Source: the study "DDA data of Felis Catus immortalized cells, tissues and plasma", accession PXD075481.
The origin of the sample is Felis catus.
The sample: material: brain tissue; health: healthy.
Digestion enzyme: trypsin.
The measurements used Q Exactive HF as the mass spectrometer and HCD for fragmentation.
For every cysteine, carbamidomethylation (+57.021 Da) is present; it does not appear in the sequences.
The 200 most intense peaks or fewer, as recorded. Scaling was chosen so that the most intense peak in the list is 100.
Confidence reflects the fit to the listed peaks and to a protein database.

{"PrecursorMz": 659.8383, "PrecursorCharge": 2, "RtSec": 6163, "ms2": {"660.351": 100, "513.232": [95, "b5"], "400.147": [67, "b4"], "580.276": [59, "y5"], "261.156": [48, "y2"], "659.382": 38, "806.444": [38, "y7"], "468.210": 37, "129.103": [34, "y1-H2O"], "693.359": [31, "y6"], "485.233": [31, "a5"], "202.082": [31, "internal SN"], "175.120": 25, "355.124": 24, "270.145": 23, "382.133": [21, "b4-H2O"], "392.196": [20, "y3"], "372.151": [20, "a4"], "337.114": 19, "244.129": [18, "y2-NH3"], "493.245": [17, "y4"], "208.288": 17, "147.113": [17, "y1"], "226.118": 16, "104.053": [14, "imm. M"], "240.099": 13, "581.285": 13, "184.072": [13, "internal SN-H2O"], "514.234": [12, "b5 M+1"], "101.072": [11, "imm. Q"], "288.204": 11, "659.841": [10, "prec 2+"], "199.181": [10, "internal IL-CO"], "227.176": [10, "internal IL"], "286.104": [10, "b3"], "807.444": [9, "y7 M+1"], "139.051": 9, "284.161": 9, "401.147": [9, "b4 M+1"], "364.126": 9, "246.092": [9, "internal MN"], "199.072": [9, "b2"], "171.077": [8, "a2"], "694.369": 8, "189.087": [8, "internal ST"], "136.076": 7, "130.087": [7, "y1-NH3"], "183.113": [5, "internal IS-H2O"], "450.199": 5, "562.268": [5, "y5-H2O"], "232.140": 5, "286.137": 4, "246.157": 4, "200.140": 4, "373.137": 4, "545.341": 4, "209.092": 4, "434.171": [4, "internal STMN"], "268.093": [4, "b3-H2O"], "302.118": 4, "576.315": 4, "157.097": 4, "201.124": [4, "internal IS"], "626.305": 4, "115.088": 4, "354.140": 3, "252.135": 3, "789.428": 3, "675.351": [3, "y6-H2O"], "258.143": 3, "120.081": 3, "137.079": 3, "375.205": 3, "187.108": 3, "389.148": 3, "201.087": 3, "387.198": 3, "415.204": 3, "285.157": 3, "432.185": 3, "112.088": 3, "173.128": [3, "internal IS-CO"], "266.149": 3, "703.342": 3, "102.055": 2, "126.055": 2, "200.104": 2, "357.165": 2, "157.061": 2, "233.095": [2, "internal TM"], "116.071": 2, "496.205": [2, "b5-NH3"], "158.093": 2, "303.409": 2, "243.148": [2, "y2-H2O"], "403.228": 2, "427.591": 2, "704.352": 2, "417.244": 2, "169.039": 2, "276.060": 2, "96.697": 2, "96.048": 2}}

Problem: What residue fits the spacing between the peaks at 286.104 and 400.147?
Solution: The distance between the peaks is 114.043, which fits the residue mass of asparagine (N), 114.043.

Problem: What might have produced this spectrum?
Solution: (-17.03)-QSSNILISTMNK [high]

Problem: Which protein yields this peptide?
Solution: Dynactin subunit 1 (DCTN1, A0ABI7YC85), residues 891 to 902.

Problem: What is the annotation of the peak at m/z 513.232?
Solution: m/z 513.232 = b5; the first 5 residues (QSSNI), charge 1+.

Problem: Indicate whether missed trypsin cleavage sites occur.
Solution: No.